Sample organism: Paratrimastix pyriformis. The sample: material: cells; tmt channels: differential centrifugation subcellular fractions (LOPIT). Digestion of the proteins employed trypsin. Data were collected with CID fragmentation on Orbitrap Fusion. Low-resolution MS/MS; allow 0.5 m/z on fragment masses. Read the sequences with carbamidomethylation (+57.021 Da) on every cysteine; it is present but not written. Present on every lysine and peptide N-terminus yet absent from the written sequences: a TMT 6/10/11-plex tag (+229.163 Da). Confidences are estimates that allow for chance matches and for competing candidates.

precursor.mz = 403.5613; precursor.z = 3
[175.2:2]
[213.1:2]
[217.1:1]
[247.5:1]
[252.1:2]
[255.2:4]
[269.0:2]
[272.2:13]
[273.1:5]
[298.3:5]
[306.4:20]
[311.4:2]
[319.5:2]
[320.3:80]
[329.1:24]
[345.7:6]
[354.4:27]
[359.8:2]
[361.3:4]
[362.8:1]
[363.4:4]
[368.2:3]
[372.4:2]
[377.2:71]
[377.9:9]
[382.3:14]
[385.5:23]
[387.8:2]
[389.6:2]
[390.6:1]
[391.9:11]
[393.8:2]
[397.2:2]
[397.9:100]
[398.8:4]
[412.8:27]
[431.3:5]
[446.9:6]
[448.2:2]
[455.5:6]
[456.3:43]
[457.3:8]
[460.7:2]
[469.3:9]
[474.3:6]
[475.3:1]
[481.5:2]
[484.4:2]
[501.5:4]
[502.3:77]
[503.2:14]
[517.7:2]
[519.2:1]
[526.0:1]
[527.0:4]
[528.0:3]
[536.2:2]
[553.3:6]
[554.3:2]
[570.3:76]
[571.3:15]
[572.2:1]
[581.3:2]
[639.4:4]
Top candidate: GGSAHNAIPR
Estimated probability: 99%
Molecular formula: C48[13C]4H86N17[15N]O15; Intensity explained: 74%; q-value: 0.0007; Taxon: Paratrimastix pyriformis; Measured neutral mass: 1207.662 Da
Annotation:
[175.2:2] <y1>
[213.1:2] <?>
[217.1:1] <?>
[247.5:1] <?>
[252.1:2] <?>
[255.2:4] <y2-NH3>
[269.0:2] <?>
[272.2:13] <y2>
[273.1:5] <?>
[298.3:5] <?>
[306.4:20] <?>
[311.4:2] <?>
[319.5:2] <?>
[320.3:80] <b5++>
[329.1:24] <?>
[345.7:6] <?>
[354.4:27] <y6++>
[359.8:2] <?>
[361.3:4] <?>
[362.8:1] <?>
[363.4:4] <?>
[368.2:3] <?>
[372.4:2] <?>
[377.2:71] <b6++>
[377.9:9] <?>
[382.3:14] <?>
[385.5:23] <?>
[387.8:2] <?>
[389.6:2] <?>
[390.6:1] <?>
[391.9:11] <?>
[393.8:2] <?>
[397.2:2] <?>
[397.9:100] <parent-H2O+++>
[398.8:4] <?>
[412.8:27] <b7++>
[431.3:5] <b3>
[446.9:6] <?>
[448.2:2] <?>
[455.5:6] <?>
[456.3:43] <y4>
[457.3:8] <y4 M+1>
[460.7:2] <?>
[469.3:9] <b8++>
[474.3:6] <a4>
[475.3:1] <?>
[481.5:2] <?>
[484.4:2] <b4-H2O>
[501.5:4] <?>
[502.3:77] <b4>
[503.2:14] <b4 M+1>
[517.7:2] <?>
[519.2:1] <?>
[526.0:1] <?>
[527.0:4] <?>
[528.0:3] <?>
[536.2:2] <?>
[553.3:6] <?>
[554.3:2] <?>
[570.3:76] <y5>
[571.3:15] <y5 M+1>
[572.2:1] <?>
[581.3:2] <?>
[639.4:4] <b5>